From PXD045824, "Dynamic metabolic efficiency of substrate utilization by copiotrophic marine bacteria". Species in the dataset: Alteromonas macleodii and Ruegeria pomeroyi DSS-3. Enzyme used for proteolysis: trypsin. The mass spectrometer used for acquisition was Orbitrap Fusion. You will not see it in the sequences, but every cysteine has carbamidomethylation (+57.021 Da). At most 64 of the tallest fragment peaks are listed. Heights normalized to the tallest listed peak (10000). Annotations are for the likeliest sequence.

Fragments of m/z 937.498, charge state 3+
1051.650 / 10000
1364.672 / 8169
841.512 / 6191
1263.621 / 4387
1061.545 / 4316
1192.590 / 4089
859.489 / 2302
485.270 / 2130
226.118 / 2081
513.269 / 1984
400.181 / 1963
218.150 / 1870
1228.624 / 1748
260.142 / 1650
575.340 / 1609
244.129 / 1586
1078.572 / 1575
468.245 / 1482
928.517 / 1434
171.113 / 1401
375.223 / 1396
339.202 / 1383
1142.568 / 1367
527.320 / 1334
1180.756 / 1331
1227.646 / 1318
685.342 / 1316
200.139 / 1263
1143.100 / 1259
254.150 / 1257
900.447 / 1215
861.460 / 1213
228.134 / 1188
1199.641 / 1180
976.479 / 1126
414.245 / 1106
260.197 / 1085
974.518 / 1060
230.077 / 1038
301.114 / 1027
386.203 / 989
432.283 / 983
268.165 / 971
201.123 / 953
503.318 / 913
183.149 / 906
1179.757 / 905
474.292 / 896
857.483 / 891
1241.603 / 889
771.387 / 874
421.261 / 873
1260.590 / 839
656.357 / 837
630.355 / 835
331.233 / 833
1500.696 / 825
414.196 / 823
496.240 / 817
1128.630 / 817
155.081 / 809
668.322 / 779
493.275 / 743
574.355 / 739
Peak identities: 218.150 -> y2; 331.233 -> y3; 432.283 -> y4; 503.318 -> y5; 574.355 -> y6; 841.512 -> y9; 421.261 -> y9^2+; 1051.650 -> y11; 1179.757 -> y12; 1142.568 -> y22^2+; 1227.646 -> y24^2+; 861.460 -> y25^3+; 527.320 -> b5; 656.357 -> b6; 771.387 -> b7; 386.203 -> b7^2+; 1241.603 -> b12; 685.342 -> b13^2+; 1500.696 -> b14; 200.139 -> y2-18; 339.202 -> b3-18; 976.479 -> b18-18^2+; 201.123 -> a2; 226.118 -> int(AAT-18); 244.129 -> int(AAT); 268.165 -> int(IPG)
Assignment: IDKGLEDEANGVQMMKPIPGLAATLAK
Certainty: high, 99%
Lower-ranked matches: none close
Calculated monoisotopic mass: 2809.4718 Da | Matched intensity: 41% | Bond coverage: 16 of 26 | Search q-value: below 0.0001 | Source protein: fructose-bisphosphate aldolase (fda, Q5LS70) | Protein positions: 104-130 | Observed mass: 2809.472 Da | Residues the ladder does not order: I1-D2, G4-L5, E8-V12, P17-I18, P19-L21, A26-K27